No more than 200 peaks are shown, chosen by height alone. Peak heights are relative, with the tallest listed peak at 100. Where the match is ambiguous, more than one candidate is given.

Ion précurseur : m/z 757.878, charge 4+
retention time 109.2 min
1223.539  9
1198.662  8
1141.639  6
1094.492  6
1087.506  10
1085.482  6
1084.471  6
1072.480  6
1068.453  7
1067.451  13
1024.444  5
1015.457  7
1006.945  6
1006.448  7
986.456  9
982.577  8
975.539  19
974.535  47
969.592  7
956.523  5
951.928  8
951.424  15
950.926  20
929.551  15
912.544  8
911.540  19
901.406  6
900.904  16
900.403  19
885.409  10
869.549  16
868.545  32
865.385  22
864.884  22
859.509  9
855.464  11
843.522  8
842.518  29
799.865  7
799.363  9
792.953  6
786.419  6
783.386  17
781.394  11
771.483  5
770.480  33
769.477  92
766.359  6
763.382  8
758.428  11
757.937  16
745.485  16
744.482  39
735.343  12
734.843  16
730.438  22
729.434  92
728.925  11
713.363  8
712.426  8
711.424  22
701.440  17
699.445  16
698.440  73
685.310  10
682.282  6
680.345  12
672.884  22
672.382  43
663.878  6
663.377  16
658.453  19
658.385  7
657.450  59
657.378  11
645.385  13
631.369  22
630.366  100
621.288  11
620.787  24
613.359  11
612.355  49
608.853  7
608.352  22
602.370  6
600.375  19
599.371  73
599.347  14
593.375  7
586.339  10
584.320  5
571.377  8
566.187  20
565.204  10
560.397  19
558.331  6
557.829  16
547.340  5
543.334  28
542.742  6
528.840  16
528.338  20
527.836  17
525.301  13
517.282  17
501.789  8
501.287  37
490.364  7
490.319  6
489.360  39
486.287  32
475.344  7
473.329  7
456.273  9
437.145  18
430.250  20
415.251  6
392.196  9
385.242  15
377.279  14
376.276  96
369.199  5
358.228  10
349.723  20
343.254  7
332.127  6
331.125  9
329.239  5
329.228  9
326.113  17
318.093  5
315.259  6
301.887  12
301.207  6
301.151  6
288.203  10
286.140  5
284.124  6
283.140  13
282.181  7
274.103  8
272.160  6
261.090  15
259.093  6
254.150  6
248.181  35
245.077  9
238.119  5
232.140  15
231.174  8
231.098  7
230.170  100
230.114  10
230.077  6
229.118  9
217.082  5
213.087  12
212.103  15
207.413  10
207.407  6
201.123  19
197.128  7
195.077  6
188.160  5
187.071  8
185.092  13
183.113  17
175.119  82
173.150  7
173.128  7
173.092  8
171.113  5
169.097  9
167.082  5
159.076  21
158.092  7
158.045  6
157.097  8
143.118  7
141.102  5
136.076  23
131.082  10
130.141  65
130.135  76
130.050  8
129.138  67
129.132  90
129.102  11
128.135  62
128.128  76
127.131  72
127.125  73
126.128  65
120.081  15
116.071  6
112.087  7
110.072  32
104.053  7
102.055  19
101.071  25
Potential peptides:
1. [TMT6plex]-AELSVLSAQTAMEVEGVGEDEEHRGR: almost certain, 99%
Formula: C122[13C]4H207N36[15N]O47S; Monoisotopic mass: 3027.4770 Da; Bond coverage: 19 of 25; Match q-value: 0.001; Neutral mass: 3027.483 Da; Residues the ladder does not order: A8-Q9, G16-V17, G18-D20, H23-R24
Peak assignments: 175.119 -> y1; 232.140 -> y2; 525.301 -> y4; 783.386 -> y6; 392.196 -> y6(2+); 1084.471 -> y9; 542.742 -> y9(2+); 620.787 -> y11(2+); 685.310 -> y12(2+); 734.843 -> y13(2+); 799.363 -> y14(2+); 864.884 -> y15(2+); 900.403 -> y16(2+); 950.926 -> y17(2+); 301.207 -> b1; 430.250 -> b2; 543.334 -> b3; 630.366 -> b4; 729.434 -> b5; 842.518 -> b6; 929.551 -> b7; 158.092 -> y1-NH3; 766.359 -> y6-NH3; 1067.451 -> y9-NH3; 1223.539 -> y11-NH3; 1006.448 -> y18-NH3(2+); 1085.482 -> y20-NH3(2+); 612.355 -> b4-H2O; 711.424 -> b5-H2O; 911.540 -> b7-H2O; 982.577 -> b8-H2O; 602.370 -> a4; 701.440 -> a5; 254.150 -> internal-LSA-H2O; 272.160 -> internal-LSA; 283.140 -> internal-AQT-H2O; 286.140 -> internal-VEG; 301.151 -> internal-AQT; 332.127 -> internal-AME; 101.071 -> Imm-Q; 102.055 -> Imm-E; 104.053 -> Imm-M; 110.072 -> Imm-H; 112.087 -> Imm-R-NH3; 230.170 -> tag ion; 126.128 -> tag reporter; 127.125 -> tag reporter; 127.131 -> tag reporter; 128.128 -> tag reporter; 128.135 -> tag reporter; 129.132 -> tag reporter; 129.138 -> tag reporter; 130.135 -> tag reporter; 130.141 -> tag reporter; 231.174 -> tag ion 13C; 613.359 -> b4-H2O 13C; 621.288 -> y11(2+) 13C; 631.369 -> b4 13C; 712.426 -> b5-H2O 13C; 730.438 -> b5 13C; 735.343 -> y13(2+) 13C; 799.865 -> y14(2+) 13C; 843.522 -> b6 13C; 865.385 -> y15(2+) 13C; 900.904 -> y16(2+) 13C; 901.406 -> y16(2+) 13C2; 912.544 -> b7-H2O 13C; 951.424 -> y17(2+) 13C; 951.928 -> y17(2+) 13C2; 1006.945 -> y18-NH3(2+) 13C; 1068.453 -> y9-NH3 13C

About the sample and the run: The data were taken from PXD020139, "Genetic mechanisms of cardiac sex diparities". The analysed material came from Mus musculus. Sample details: material: heart; mixed conditions: sexes and strains or genotypes in one TMT set; fraction: 3. Proteins were proteolysed with trypsin. The instrument was Q Exactive HF, and the fragmentation method was HCD.